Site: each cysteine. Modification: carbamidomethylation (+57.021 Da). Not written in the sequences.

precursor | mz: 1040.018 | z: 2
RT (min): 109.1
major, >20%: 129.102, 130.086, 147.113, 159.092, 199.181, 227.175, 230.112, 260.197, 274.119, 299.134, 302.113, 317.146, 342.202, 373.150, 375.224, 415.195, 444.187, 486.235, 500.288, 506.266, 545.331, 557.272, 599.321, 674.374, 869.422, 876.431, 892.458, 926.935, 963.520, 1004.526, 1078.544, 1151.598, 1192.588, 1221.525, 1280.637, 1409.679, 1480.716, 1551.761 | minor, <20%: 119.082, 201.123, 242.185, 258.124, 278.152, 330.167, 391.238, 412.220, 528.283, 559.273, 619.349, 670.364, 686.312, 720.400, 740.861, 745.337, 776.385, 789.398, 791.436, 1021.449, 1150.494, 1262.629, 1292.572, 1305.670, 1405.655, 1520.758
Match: IIDWAAEEFKSDEGIDLK
Assignment confidence: 0.99
PTMs: none
Formula: C94H143N21O32
Bond coverage: 15 of 17
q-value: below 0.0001
Protein's organism: Helicobacter cinaedi
Neutral mass: 2078.021 Da
Order not fixed by the main ion series: G14-I15
Fragment assignments: 129.102: y1-H2O, 130.086: y1-NH3, 147.113: y1, 159.092: Imm-W, 199.181: a2, 227.175: b2, 242.185: y2-H2O, 258.124: int WA, 260.197: y2, 274.119: int DW-CO, 302.113: int DW, 342.202: b3, 373.150: int DWA, 375.224: y3, 415.195: int IDW, 444.187: int DWAA, 486.235: int IDWA, 500.288: a4, 528.283: b4, 545.331: y5, 599.321: b5, 674.374: y6, 740.861: y13 2+, 776.385: y14 2+, 789.398: y7, 869.422: y15 2+, 876.431: y8, 926.935: y16 2+, 1004.526: y9, 1151.598: y10, 1262.629: y11-H2O, 1280.637: y11, 1405.655: b12, 1409.679: y12, 1480.716: y13, 1551.761: y14

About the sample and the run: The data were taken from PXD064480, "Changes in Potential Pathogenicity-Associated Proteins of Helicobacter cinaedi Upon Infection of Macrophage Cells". The biological material was derived from Helicobacter cinaedi CCUG 18818 = ATCC BAA-847. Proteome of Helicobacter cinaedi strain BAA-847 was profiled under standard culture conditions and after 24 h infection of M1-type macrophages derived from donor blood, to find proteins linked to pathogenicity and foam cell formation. Recorded for this sample: strain: ATCC BAA-847. Digestion protease: trypsin. Measurements were performed with Q Exactive HF as the instrument.